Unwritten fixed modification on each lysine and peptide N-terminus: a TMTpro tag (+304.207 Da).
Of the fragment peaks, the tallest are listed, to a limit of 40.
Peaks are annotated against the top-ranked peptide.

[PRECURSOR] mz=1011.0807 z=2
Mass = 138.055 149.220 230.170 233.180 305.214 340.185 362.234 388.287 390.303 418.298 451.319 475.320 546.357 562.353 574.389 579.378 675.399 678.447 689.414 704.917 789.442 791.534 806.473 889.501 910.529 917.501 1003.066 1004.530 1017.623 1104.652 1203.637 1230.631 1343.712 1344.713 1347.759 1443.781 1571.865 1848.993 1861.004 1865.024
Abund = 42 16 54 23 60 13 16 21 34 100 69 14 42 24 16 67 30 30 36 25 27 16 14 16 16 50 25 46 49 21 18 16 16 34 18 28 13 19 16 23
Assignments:
| m/z | ion |
|---|---|
| 451.32 | y1 +K |
| 579.38 | y2 +Q |
| 678.45 | y3 +V |
| 791.53 | y4 +L |
| 1017.62 | y6 +PE |
| 1104.65 | y7 +S |
| 418.30 | b1 +L |
| 546.36 | b2 +Q |
| 675.40 | b3 +E |
| 789.44 | b4 +N |
| 917.50 | b5 +Q |
| 1004.53 | b6 +S |
| 1230.63 | b8 +PE |
| 1343.71 | b9 +L |
| 562.35 | y2-NH3 |
| 390.30 | a1 |
| 889.50 | a5 |
| 340.19 | int. PEL |
| 305.21 | tag ion |
Putative IDs:
  LQENQSPELVQK (0.99)
PTMs: only the fixed ones | Elemental formula: C76[13C]14H151N19[15N]4O28 | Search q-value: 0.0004 | Source protein: Protein OS-9 (Os9, Q8K2C7) | Position in protein: 509-520 | Observed mass: 2020.147 Da

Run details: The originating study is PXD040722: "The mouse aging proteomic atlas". Organism: Mus musculus. Recorded for this sample: strain: C57BL/6J; genotype: wild type; mixed in run: ages 6, 15, 24 and 30 months. Digested with trypsin. The mass spectrometer was Orbitrap Fusion Lumos.